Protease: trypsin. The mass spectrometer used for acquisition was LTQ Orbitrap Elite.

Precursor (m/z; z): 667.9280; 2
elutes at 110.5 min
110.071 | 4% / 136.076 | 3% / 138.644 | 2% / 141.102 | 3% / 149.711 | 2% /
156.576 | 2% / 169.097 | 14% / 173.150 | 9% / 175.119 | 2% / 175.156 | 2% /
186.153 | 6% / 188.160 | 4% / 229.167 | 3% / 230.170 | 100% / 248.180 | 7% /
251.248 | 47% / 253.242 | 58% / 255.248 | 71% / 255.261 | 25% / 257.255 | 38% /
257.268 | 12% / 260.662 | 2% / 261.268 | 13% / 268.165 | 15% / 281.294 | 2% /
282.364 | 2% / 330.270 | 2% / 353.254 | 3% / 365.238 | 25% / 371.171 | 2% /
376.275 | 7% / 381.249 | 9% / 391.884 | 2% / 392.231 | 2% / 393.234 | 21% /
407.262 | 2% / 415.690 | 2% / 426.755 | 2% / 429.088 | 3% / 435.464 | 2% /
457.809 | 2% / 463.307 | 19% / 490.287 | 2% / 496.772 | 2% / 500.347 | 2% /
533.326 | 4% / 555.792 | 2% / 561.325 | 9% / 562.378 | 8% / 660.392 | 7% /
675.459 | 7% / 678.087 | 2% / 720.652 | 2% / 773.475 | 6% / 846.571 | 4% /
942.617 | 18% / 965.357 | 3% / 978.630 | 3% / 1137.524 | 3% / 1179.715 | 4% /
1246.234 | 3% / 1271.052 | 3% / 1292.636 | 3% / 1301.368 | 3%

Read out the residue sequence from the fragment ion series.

With a charge of 2+, the precursor at m/z 667.9280 amounts to 1333.841 Da as a neutral molecule.

y series (read from the C-terminus; start 19.018, water plus a proton):
y1 376.275: +357.257 = K(+229.16)
y2 463.307: +87.032 = S
y3 562.378: +99.071 = V
y4 675.459: +113.081 = L/I
y(n) 942.617: +267.158 = a stretch that the mass alone does not identify
Subtracting the last y ion from MH+: 392.23 = Y with the terminal +229.16

b ladder from the N-terminus, baseline proton = 1.007:
b1 393.234: +392.227 = Y with the terminal +229.16
b2 490.287: +97.053 = P
b3 561.325: +71.038 = A
b4 660.392: +99.067 = V
b5 773.475: +113.083 = L/I
Remainder from the last b ion to MH+ minus water: 543.36 = a stretch that the mass alone does not identify

Match: [+229.1629]-YPAVLVSK[+229.1629], calculated mass 1333.838 Da. The masses do not tell L from I, so that choice is not read from the ladders.

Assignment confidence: secure
Explained peaks: 136.076: imm Y, 230.170: cleaved tag, 268.165: int PAV, 365.238: a1, 376.275: y1, 381.249: int PAVL, 393.234: b1, 463.307: y2, 490.287: b2, 533.326: a3, 561.325: b3, 562.378: y3, 660.392: b4, 675.459: y4, 773.475: b5, 942.617: y7